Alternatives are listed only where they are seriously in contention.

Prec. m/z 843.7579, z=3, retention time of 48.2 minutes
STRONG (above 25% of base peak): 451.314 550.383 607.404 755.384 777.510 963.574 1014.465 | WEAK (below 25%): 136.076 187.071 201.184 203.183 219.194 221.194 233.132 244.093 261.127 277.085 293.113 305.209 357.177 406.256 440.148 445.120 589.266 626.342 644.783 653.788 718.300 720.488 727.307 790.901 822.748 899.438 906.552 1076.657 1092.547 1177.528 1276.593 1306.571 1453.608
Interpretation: (itraq8)-TGYESGDYEM(ox)LGEGLGVK(itraq8) - secure
PTMs: an iTRAQ 8-plex tag on the N-terminus, oxidation on M10 and an iTRAQ 8-plex tag on K18
Precursor mass error: -1.9 ppm
Matched intensity: 80%
Cleavages seen: 15 of 17
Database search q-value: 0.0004
From protein: Dynactin subunit 2 (Dctn2, Q6AYH5)
Position in protein: 79-96
Measured neutral mass: 2528.252 Da
Order not shown by the fragments: G2-Y3, S5-G6
Peak identities:
* 607.404 = y3
* 451.314 = y1
* 1014.465 = b7
* 777.510 = y5
* 963.574 = y7
* 550.383 = y2
* 755.384 = b4
* 136.076 = immonium Y
* 1177.528 = b8
* 720.488 = y4
* 1306.571 = b9
* 626.342 = b3
* 277.085 = int. EM(ox)
* 440.148 = int. YEM(ox)
* 406.256 = b1
* 906.552 = y6
* 244.093 = int. GEG
* 357.177 = int. LGEG
* 261.127 = int. M(ox)L
* 233.132 = int. M(ox)L-CO
* 899.438 = b6
* 305.209 = whole tag
* 293.113 = int. YE
* 187.071 = int. GE
* 1076.657 = y8
* 1453.608 = b10

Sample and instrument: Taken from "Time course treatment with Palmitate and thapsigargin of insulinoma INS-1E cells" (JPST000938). The sample is from Rattus rattus. Sample details: material: INS-1E insulinoma cells; strain: INS-1E. Peptides were generated by digestion with trypsin. Precursors were fragmented using HCD; instrument: LTQ Orbitrap Velos.